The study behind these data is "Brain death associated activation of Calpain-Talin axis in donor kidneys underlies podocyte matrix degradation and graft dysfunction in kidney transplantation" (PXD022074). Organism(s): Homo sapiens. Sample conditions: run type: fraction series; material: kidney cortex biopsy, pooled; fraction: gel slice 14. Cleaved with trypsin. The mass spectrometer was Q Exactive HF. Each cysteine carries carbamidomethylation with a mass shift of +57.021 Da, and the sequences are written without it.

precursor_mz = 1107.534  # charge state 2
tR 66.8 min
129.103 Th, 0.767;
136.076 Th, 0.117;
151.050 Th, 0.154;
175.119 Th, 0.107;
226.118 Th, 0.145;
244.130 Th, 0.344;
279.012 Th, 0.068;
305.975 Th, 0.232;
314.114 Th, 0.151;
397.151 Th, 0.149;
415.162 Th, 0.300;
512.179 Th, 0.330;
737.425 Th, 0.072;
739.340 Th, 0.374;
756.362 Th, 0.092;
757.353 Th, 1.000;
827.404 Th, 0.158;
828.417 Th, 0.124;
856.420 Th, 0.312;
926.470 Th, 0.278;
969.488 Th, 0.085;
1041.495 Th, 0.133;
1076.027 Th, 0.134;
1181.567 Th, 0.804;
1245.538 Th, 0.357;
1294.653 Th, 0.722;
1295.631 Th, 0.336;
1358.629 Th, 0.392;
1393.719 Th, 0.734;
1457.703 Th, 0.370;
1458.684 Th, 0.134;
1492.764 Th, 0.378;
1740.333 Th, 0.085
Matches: unidentified